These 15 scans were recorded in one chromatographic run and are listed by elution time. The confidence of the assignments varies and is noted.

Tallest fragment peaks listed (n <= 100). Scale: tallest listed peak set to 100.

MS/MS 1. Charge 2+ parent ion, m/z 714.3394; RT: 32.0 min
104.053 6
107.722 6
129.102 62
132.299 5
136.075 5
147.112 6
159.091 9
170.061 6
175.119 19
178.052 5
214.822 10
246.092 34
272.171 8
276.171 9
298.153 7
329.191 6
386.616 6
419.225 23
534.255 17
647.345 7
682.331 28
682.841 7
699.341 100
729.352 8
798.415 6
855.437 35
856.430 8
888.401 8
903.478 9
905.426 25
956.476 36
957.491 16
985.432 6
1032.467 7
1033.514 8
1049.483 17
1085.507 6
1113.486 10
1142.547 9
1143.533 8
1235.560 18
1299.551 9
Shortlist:
1. GDIGETGVP[+15.9949]GAEGPR (70%)
2. anything else (30%)
Precursor neutral mass: 1426.664 Da
Peaks accounted for:
699.341	y7
956.476	y10
855.437	y9
175.119	y1
1235.560	b14-H2O
534.255	y11-H2O^2
1142.547	y12
272.171	y2
729.352	b8
1085.507	y11
798.415	y8
329.191	y3

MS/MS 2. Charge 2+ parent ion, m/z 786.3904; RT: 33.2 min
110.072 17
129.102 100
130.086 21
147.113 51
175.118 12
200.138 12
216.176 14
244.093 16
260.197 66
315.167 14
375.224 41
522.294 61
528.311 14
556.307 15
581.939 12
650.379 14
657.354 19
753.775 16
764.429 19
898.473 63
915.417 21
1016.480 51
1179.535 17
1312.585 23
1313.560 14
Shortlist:
1. AKDQLTC[+47.9847]NKFDLK (85%)
2. anything else (15%)
Modifications: trioxidation on C7 | Share of listed intensity explained: 80% | Bond coverage: 10 of 12 | Protein's organism: Homo sapiens | Precursor neutral mass: 1570.766 Da | Order taken from the database: A1-K2, Q4-L5
Peaks accounted for:
129.102	y1-H2O
260.197	y2
522.294	y4
147.113	y1
1016.480	y8
375.224	y3
1312.585	b11
915.417	y7
130.086	y1-NH3
657.354	b6
764.429	y6
1179.535	b10-H2O
244.093	int. DQ
556.307	b5
315.167	b3
528.311	a5
650.379	y5
200.138	b2

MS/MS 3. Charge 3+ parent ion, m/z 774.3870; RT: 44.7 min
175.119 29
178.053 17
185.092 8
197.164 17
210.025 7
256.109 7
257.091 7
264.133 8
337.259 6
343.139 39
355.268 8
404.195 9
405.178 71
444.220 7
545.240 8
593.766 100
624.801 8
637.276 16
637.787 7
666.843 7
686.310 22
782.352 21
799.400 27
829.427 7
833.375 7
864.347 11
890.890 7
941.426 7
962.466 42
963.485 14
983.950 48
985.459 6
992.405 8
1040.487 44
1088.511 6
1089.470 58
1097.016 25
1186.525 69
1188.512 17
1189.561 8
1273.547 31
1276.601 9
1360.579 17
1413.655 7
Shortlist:
1. KLISVDTEHSNIYLQNGPDR with a sodium ion in place of a proton (+21.982 Da) (unlocalised) (90%)
Protein's organism: Homo sapiens | Precursor neutral mass: 2320.139 Da
Peaks accounted for:
983.950	y17^2
1040.487	y18^2
962.466	y8
175.119	y1
799.400	y7
1097.016	y19^2
686.310	y6
1276.601	y11
355.268	b3
890.890	y15^2
444.220	y4
833.375	y14^2
1413.655	y12
1088.511	y19-NH3^2
337.259	b3-H2O

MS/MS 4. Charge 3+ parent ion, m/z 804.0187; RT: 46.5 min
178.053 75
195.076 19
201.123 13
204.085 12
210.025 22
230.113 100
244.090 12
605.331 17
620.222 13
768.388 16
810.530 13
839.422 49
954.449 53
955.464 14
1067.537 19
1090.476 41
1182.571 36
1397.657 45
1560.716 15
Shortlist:
1. TQFN[+0.9840]NNEYSQDLDAYNTKDK picked at isotope +1 (50%)
2. TQFNN[+0.9840]NEYSQDLDAYNTKDK picked at isotope +1 (35%)
3. anything else (15%)
Protein's organism: Homo sapiens | Precursor neutral mass: 2409.034 Da (M+1 peak)
Peaks accounted for for the leading candidate:
230.113	b2
954.449	y8
839.422	y7
1397.657	y12
1090.476	y18^2
1182.571	y10
1067.537	y9
605.331	y5
768.388	y6
1560.716	y13

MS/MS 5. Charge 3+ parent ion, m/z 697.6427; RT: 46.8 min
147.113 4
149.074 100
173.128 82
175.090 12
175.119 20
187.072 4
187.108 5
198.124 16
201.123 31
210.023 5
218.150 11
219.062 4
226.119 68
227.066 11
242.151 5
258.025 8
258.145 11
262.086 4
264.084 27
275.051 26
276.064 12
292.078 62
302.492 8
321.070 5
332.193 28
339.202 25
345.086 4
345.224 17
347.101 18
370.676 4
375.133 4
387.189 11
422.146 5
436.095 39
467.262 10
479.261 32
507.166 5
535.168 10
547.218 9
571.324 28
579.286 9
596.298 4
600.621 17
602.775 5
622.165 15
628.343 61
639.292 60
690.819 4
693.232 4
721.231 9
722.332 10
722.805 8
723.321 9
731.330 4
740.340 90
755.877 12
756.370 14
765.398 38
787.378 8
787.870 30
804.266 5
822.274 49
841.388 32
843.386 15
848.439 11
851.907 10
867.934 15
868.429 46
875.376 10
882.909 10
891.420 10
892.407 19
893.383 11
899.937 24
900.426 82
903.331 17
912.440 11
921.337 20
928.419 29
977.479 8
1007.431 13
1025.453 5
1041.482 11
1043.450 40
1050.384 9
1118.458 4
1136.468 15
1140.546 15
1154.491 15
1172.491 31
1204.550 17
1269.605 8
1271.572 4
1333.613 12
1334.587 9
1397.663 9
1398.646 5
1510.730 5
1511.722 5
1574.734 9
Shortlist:
1. MC[+57.0215]PQLQ[+0.9840]QYEM[+15.9949]HGPEGLR (55%)
2. MC[+57.0215]PQLQQ[+0.9840]YEM[+15.9949]HGPEGLR (40%)
The site of the modification is ambiguous.
Protein's organism: Homo sapiens | Precursor neutral mass: 2089.906 Da
Peaks accounted for for the leading candidate:
900.426	y15^2
292.078	b2
628.343	y6
868.429	y15-CH4SO^2
765.398	y7
787.870	y13^2
571.324	y5
264.084	a2
339.202	int. PQL
175.119	y1
1204.550	y10
345.224	y3
600.621	y15^3
1140.546	y10-CH4SO
843.386	y14-NH3^2
1041.482	y9
912.440	y8
848.439	y8-CH4SO
722.332	y12-H2O^2
851.907	y14^2
891.420	y15-H2O^2
1574.734	y13
977.479	y9-CH4SO
722.805	y12-NH3^2
1511.722	y13-CH4SO 13C
1510.730	y13-CH4SO
602.775	y10^2
731.330	y12^2

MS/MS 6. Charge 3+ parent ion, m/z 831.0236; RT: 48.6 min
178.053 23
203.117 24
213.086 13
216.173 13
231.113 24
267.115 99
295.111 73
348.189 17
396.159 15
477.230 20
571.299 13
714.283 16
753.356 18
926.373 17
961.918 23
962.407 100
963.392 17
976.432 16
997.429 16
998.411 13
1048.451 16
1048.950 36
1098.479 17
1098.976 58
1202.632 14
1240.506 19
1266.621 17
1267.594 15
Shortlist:
1. M[+15.9949]FTTAPDQVDKEDEDFQ[+0.9840]ESNK (60%)
2. M[+15.9949]FTTAPDQ[+0.9840]VDKEDEDFQESNK (15%)
3. M[+15.9949]FTTAPDQVDKEDEDFQESNK picked at isotope +1 (10%)
4. anything else (15%)
Protein's organism: Homo sapiens | Precursor neutral mass: 2490.049 Da
Peaks accounted for for the leading candidate:
962.407	y16^2
267.115	a2
295.111	b2
1098.976	y19^2
1048.950	y18^2 13C
231.113	b2-CH4SO
477.230	y4
348.189	y3
1048.451	y18^2
396.159	b3
213.086	int. PD

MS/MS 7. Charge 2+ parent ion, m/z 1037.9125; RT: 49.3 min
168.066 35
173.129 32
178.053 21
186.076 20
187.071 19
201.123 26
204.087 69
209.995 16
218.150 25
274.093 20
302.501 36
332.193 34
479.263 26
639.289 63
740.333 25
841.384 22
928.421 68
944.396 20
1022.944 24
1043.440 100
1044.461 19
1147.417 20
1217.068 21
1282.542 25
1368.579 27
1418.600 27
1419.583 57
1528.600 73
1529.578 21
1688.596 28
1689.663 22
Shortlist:
1. SLGEC[+57.0215]C[+57.0215]D[-18.0106]VEDSTTC[+57.0215]FNAK (60%)
2. SLGEC[+57.0215]C[+57.0215]DVE[-18.0106]DSTTC[+57.0215]FNAK (25%)
3. anything else (15%)
The site of the modification is ambiguous.
Protein's organism: Homo sapiens | Precursor neutral mass: 2073.810 Da
Peaks accounted for for the leading candidate:
1043.440	y9
1528.600	y13
928.421	y8
639.289	y5
332.193	y3
173.129	a2
1368.579	y12
479.263	y4
201.123	b2
218.150	y2
740.333	y6
841.384	y7
1147.417	b10
187.071	int. GE

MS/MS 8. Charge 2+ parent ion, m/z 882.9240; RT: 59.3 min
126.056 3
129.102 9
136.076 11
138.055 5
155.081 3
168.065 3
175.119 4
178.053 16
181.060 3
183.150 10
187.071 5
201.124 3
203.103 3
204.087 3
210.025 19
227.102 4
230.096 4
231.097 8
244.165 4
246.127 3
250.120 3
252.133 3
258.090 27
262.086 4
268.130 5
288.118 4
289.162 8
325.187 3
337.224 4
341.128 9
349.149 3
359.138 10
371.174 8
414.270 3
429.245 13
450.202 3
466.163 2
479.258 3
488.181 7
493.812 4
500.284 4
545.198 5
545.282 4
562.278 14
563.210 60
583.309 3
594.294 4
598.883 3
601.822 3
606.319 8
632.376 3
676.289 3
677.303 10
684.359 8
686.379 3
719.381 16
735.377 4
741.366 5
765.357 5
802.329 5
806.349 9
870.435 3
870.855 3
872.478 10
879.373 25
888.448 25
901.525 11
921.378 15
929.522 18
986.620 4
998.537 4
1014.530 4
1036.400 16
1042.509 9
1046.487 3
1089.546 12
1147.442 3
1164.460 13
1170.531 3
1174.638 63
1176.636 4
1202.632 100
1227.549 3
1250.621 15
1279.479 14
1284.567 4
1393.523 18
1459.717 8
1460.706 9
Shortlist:
1. YGQTIRPIC[+57.0215]LPC[+57.0215]TEG (99%)
Modifications: carbamidomethylation on C9 and carbamidomethylation on C12 | Share of listed intensity explained: 43% | Bond coverage: 8 of 14 | Protein's organism: Homo sapiens | Precursor neutral mass: 1763.833 Da | Order taken from the database: Y1-Q3, I5-R6, P7-I8, T13-G15
Peaks accounted for:
1202.632	b10
1174.638	a10
563.210	y5
929.522	b8
719.381	b6
1089.546	b9
901.525	a8
136.076	immonium Y
359.138	int. PC[+57.0215]T
341.128	int. PC[+57.0215]T-H2O
1459.717	b12
371.174	int. PIC[+57.0215]
488.181	int. PC[+57.0215]TE
545.198	y5-H2O
187.071	y2-H2O
545.282	b9^2
288.118	y3-H2O
349.149	b3
676.289	y6
601.822	b10^2
450.202	b4
466.163	y4

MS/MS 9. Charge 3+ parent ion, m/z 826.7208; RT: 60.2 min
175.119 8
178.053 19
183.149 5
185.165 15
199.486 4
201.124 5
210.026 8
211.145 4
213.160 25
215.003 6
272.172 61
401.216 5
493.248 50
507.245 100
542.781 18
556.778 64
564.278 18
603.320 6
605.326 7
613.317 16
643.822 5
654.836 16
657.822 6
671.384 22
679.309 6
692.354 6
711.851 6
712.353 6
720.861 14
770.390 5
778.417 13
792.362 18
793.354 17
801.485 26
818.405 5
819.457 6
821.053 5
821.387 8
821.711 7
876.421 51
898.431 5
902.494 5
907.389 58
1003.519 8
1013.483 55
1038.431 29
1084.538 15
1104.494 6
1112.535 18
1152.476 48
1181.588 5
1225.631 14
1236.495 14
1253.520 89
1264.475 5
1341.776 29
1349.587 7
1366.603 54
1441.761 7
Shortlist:
1. DQTIRFDHVITNMNNN[+0.9840]YEPR (75%)
2. DQTIRFDHVITNMN[+0.9840]NNYEPR (20%)
The site of the modification is ambiguous.
Protein's organism: Homo sapiens | Precursor neutral mass: 2477.141 Da
Peaks accounted for for the leading candidate:
507.245	b8^2
1253.520	y10
556.778	b9^2
272.172	y2
907.389	y7
1013.483	b8
1366.603	y11
876.421	b7
1152.476	y9
1038.431	y8
213.160	int. VI
1112.535	b9
564.278	y4
793.354	y6
613.317	b10^2
654.836	b11-H2O^2
185.165	int. VI-CO
720.861	b12^2
1236.495	y10-NH3
1225.631	b10
175.119	y1
821.387	p-NH3^3 13C
1349.587	y11-NH3
712.353	b12-NH3^2
679.309	y5
711.851	b12-H2O^2
401.216	y3
821.053	p-NH3^3

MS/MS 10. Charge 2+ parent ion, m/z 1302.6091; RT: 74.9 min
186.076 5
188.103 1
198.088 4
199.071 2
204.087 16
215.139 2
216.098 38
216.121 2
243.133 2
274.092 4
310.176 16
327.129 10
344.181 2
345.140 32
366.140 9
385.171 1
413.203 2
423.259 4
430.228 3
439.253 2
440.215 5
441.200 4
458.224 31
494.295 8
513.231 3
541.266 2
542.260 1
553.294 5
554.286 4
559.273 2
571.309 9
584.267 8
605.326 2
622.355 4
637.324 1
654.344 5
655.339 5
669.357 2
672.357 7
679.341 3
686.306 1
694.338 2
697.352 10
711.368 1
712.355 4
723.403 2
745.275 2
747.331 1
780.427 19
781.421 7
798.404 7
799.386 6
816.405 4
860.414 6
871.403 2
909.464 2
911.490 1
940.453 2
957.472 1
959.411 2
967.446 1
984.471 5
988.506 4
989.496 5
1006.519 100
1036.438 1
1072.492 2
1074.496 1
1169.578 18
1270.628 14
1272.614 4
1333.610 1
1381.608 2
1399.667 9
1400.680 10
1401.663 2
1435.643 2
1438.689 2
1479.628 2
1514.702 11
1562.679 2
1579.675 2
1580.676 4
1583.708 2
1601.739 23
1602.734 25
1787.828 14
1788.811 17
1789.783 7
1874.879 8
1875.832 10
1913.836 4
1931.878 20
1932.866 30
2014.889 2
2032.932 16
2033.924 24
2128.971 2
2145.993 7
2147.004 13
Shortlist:
1. NTEILTGSWSDQ[+0.9840]TYPEGTQAIYK picked at isotope +1 (90%)
Modifications: deamidation on Q12 | Share of listed intensity explained: 81% | Bond coverage: 19 of 22 | Protein's organism: Homo sapiens | Precursor neutral mass: 2603.204 Da (M+1 peak) | Order taken from the database: N1-T2, G7-S8, Y22-K23
Peaks accounted for:
1006.519	y9
216.098	b2
345.140	b3
458.224	b4
1932.866	y17 13C
1602.734	y14 13C
2033.924	y18 13C
1601.739	y14
1931.878	y17
780.427	y7
1169.578	y10
2032.932	y18
310.176	y2
1270.628	y11
1787.828	y15
2147.004	y19 13C
1514.702	y13
1400.680	y12 13C
327.129	b3-H2O
1399.667	y12
571.309	b5
584.267	int. PEGTQA
494.295	y4
672.357	b6
798.404	b8-H2O
2145.993	y19
799.386	b8-NH3
655.339	b6-NH3
440.215	b4-H2O
989.496	y9-NH3
984.471	b9-H2O
654.344	b6-H2O
553.294	b5-H2O
423.259	y3
1580.676	b14-NH3
816.405	b8
198.088	b2-H2O
712.355	b7-NH3
554.286	b5-NH3
441.200	b4-NH3
622.355	y5
988.506	y9-H2O
1913.836	y17-H2O
513.231	int. PEGTQ
430.228	a4
344.181	int. TEI
723.403	y6
1579.675	b14-H2O
199.071	b2-NH3
2014.889	y18-H2O
2128.971	y19-NH3
215.139	int. LT
909.464	y8
1583.708	y14-H2O
605.326	y5-NH3
1072.492	b10-NH3
243.133	int. EI
1333.610	b12
711.368	b7-H2O
188.103	a2
385.171	int. PEGT

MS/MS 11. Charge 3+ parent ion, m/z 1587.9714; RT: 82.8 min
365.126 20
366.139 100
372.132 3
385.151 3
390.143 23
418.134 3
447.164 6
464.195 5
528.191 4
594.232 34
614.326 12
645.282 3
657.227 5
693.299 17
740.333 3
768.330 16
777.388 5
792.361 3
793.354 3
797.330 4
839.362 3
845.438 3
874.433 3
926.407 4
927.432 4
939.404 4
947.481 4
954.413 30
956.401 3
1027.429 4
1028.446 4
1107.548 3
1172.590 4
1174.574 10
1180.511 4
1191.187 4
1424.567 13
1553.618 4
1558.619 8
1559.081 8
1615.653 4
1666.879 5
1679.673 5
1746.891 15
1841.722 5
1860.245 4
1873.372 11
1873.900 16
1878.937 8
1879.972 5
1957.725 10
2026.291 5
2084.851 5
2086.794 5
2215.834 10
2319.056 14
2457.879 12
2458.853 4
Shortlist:
1. DTWVEHWPEEDEC[+57.0215]Q[+0.9840]DEENQKQC[+57.0215]QDLGAFTESM[+15.9949]VVFGC[+57.0215]PN picked at isotope +1 (60%)
2. DTWVEHWPEEDEC[+57.0215]QDEENQKQ[+0.9840]C[+57.0215]QDLGAFTESM[+15.9949]VVFGC[+57.0215]PN picked at isotope +1 (15%)
3. anything else (25%)
Precursor neutral mass: 4760.892 Da (M+1 peak)
Peaks accounted for for the leading candidate:
594.232	y5
954.413	b7
390.143	y3
365.126	int. FGC[+57.0215]
693.299	y6
768.330	b6
1424.567	b11
2457.879	b19
2215.834	b17
1957.725	b15
1559.081	b24^2
447.164	y4
2086.794	b16
464.195	int. VFGC[+57.0215]
1679.673	b27^2
2026.291	b33-NH3^2
1553.618	b12
1180.511	b9
1615.653	b25^2
939.404	y8
792.361	y7
385.151	b3-H2O
740.333	a6
372.132	y3-H2O

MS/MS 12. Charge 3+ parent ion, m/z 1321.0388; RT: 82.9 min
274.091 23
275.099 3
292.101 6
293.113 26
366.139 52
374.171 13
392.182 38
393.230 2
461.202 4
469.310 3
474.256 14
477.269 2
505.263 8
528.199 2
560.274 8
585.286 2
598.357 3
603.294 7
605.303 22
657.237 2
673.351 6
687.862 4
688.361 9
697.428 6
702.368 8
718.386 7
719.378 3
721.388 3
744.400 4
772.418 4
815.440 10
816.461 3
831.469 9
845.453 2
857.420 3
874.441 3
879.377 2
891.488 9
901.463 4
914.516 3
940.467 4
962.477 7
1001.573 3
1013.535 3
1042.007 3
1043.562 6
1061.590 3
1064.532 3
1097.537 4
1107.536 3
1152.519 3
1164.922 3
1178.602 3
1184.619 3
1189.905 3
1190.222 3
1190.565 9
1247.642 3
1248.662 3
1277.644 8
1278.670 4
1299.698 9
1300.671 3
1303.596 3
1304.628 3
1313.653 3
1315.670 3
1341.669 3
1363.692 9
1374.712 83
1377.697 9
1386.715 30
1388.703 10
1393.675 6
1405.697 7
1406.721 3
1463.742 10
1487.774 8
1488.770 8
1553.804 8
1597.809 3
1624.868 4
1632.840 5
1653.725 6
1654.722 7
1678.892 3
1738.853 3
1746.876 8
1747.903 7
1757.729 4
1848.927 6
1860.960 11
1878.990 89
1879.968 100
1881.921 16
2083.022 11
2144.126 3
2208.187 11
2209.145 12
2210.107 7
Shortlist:
1. AGVKLEVANMQAELVAKPSVSVEFVTN[+0.9840]M[+15.9949]GIIIPDFAR (60%)
2. AGVKLEVANMQAELVAKPSVSVEFVTNM[+15.9949]GIIIPDFAR picked at isotope +1 (30%)
The 1 Da shift has two readings: isotope or deamidation.
Protein's organism: Homo sapiens | Precursor neutral mass: 3960.095 Da
Peaks accounted for for the leading candidate:
605.303	y5
2209.145	y20
1463.742	y13
1299.698	p-CH4SO^3
831.469	y7
1746.876	y32^2
718.386	y6
697.428	b7
1632.840	y30^2
1624.868	b16
1678.892	b32^2
1341.669	b13
1001.573	y9
469.310	b5
598.357	b6
1013.535	b10
719.378	b14-NH3^2
393.230	y3

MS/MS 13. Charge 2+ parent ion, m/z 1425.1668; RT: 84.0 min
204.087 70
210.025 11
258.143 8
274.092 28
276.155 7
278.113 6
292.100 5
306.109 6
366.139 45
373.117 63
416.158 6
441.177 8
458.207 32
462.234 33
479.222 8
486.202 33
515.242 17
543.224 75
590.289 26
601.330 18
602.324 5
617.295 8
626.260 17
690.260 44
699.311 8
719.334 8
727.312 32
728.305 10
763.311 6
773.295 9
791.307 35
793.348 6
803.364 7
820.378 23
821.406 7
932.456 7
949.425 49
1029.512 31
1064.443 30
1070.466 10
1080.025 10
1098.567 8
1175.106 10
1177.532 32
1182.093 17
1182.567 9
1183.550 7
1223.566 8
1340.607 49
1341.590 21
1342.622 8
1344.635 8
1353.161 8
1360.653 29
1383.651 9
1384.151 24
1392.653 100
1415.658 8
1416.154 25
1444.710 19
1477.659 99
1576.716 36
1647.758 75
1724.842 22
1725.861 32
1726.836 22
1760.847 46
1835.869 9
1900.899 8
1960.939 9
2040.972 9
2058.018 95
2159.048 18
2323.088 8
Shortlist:
1. QNM[+15.9949]IGMTPTVIAVHYLDETEQWEK (90%)
Modifications: oxidation on M3 | Share of listed intensity explained: 52% | Bond coverage: 16 of 23 | Protein's organism: Homo sapiens | Precursor neutral mass: 2848.319 Da | Order taken from the database: Q1-M6, T9-V10, E23-K24
Peaks accounted for:
1477.659	y11
2058.018	y17
1647.758	y13
543.224	b5-NH3
373.117	b3-NH3
949.425	y7
1340.607	y10
1760.847	y14
1576.716	y12
486.202	b4-NH3
462.234	y3
1177.532	y9
1029.512	y17^2
1064.443	y8
590.289	y4
1416.154	p-H2O^2
820.378	y6
2159.048	y18
1080.025	y18^2
1960.939	y16
2040.972	y17-NH3
258.143	y2-H2O
719.334	y5
1900.899	b17
276.155	y2
803.364	y6-NH3

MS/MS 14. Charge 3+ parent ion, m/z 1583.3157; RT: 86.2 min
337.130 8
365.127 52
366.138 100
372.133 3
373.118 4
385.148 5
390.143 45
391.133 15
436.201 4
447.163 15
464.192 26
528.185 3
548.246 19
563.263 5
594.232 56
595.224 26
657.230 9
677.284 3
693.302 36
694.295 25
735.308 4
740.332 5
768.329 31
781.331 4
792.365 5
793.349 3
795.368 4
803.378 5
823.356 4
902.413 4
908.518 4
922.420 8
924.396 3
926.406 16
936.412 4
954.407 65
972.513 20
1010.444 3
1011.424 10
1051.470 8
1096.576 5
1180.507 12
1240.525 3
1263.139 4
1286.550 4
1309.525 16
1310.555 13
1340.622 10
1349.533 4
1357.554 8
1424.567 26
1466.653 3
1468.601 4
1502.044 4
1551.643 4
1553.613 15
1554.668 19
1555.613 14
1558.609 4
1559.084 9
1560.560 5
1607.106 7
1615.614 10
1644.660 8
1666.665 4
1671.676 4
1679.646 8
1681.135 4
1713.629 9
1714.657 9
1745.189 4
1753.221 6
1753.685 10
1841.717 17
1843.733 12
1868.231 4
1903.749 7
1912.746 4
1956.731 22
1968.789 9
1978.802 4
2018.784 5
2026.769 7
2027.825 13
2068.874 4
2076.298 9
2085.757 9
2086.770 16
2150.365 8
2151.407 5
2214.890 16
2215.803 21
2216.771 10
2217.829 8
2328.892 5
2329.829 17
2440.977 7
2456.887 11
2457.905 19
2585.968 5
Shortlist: no reliable match
Precursor neutral mass: 4746.925 Da

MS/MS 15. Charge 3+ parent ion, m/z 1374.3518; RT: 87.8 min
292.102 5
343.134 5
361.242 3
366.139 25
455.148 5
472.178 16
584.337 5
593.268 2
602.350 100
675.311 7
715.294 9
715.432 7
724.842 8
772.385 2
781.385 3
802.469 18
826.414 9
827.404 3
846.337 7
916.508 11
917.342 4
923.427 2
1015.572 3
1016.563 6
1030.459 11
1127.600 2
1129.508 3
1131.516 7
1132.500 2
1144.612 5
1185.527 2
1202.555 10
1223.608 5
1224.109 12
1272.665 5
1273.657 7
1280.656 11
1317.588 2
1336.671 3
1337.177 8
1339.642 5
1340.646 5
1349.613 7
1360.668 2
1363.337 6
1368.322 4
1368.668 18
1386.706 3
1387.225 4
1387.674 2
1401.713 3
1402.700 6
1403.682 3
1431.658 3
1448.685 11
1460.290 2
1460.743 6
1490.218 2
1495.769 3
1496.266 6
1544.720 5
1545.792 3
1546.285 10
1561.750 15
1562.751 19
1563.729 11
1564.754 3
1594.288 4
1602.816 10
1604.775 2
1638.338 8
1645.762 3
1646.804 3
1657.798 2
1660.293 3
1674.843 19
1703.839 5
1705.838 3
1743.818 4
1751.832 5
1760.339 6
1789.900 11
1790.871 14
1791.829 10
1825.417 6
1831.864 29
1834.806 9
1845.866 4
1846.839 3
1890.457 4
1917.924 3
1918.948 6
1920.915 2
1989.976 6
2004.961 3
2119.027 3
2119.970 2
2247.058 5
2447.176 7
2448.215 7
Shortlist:
1. NNNEKDMALTAFVLISLQEAKDIC[+57.0215]EEQ[+0.9840]VNSLPGSITK (90%)
2. NNNEKDMALTAFVLISLQEAKDIC[+57.0215]EEQVN[+0.9840]SLPGSITK (5%)
The site of the modification is ambiguous.
Modifications: carbamidomethylation on C24 and deamidation on Q27 | Share of listed intensity explained: 69% | Bond coverage: 28 of 36 | Protein's organism: Homo sapiens | Precursor neutral mass: 4120.034 Da | Order taken from the database: K5-D6, S16-L17, P32-S34, I35-K37
Peaks accounted for for the leading candidate:
602.350	y6
1562.751	y14
1674.843	b15
802.469	y8
1368.668	p-NH3^3
472.178	b4
1561.750	b14
1790.871	y16
1224.109	y22^2
1280.656	y23^2
1030.459	b9
1448.685	b13
916.508	y9
1602.816	y29^2
1202.555	b11
1546.285	y28^2
715.294	b6
1638.338	y30^2
1337.177	y24^2
724.842	b13^2
846.337	b7
1131.516	b10
1273.657	y12
1349.613	b12
715.432	y7
2447.176	y22
675.311	b12^2
1825.417	y33^2
1918.948	y17
1760.339	b31^2
1496.266	y27^2 13C
1989.976	y18
1402.700	y13
584.337	y6-H2O
1703.839	b30^2
1144.612	y11
343.134	b3
2247.058	y20
455.148	b4-NH3
1751.832	b31-NH3^2
1223.608	b22^2
1544.720	b14-NH3
1594.288	b28-H2O^2
1368.322	p-H2O^3
1386.706	y25^2
1660.293	b29^2
781.385	b14^2
1495.769	y27^2
1015.572	y10
1431.658	b13-NH3
361.242	y3
2119.027	y19
1185.527	b11-NH3
1657.798	b15-NH3
1127.600	y11-NH3
772.385	b14-H2O^2
593.268	b11-NH3^2

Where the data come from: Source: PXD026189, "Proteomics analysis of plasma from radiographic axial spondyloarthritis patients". The specimen is from Homo sapiens. Recorded for this sample: material: depleted plasma; treatment: adalimumab; clinical group: axial spondyloarthritis, non-responder. The protease here was trypsin. Tandem mass spectra were obtained on Q Exactive HF.